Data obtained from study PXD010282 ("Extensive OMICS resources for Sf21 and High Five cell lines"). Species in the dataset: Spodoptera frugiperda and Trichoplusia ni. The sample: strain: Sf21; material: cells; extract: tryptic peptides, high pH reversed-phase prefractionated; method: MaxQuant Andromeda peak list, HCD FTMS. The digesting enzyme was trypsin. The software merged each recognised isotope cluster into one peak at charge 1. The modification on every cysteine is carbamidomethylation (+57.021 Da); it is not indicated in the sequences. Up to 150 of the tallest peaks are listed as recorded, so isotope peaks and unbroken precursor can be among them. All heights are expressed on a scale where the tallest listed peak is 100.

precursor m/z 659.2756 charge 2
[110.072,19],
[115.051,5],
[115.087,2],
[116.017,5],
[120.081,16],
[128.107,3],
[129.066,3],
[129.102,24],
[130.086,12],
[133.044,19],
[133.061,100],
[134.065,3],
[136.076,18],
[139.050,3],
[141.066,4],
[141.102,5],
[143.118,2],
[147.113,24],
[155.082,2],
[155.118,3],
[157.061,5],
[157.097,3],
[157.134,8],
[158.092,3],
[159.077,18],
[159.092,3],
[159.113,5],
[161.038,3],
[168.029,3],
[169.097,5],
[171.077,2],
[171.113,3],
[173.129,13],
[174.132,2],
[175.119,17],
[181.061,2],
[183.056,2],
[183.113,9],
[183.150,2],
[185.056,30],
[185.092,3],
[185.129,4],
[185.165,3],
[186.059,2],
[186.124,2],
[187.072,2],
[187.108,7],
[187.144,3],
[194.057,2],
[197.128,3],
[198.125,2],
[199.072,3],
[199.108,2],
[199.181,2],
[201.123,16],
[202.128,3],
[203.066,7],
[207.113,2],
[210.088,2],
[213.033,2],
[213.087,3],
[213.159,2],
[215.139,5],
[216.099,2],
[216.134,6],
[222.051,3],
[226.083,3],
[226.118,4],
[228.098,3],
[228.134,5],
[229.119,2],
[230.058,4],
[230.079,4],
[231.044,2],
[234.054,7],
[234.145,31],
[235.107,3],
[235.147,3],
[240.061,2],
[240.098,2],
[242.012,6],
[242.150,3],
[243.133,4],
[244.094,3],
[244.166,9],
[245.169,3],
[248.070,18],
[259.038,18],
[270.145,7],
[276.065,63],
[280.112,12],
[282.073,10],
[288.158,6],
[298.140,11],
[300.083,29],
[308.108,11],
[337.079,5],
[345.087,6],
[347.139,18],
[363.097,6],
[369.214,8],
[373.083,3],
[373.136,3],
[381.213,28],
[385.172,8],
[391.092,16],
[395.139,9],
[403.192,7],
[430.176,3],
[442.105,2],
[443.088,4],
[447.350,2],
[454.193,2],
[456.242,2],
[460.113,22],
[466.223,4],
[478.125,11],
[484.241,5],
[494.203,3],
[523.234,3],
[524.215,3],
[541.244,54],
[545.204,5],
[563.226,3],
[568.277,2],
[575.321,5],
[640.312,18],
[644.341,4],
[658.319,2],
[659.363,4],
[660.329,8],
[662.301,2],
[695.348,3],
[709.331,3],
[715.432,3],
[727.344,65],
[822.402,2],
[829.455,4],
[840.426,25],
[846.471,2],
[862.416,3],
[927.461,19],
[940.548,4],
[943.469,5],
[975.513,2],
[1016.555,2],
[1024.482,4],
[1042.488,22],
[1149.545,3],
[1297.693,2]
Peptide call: DCDSISVCFSK (99%)
Modifications: only the fixed ones; Calculated mass: 1316.5377 Da; Mass error: -0.8 ppm; Share of listed intensity explained: 54%; Order not fixed by the main ion series: D1-C2
Explained peaks: immonium F (120.081), y1-H2O (129.102), y1-NH3 (130.086), immonium C(cam) (133.044), y1 (147.113), internal SV-CO (159.113), internal SV-H2O (169.097), internal SI-CO (173.129), internal SI-CO isotope (174.132), internal SI-H2O (183.113), internal DS-H2O (185.056), internal SV (187.108), internal SI (201.123), internal SI isotope (202.128), internal DS (203.066), internal FS-CO (207.113), y2-H2O (216.134), y2 (234.145), internal FS (235.107), y2 isotope (235.147), a2 (248.070), internal SIS-H2O (270.145), b2 (276.065), internal CF-CO (280.112), internal SIS (288.158), internal CF (308.108), internal SVC (347.139), a3 (363.097), b3-H2O (373.083), y3 (381.213), b3 (391.092), internal CFS (395.139), b4-H2O (460.113), b4 (478.125), y4-H2O (523.234), y4-NH3 (524.215), y4 (541.244), y5 (640.312), y6-H2O (709.331), y6 (727.344), y7 (840.426), y8 (927.461), y9-H2O (1024.482), y9 (1042.488)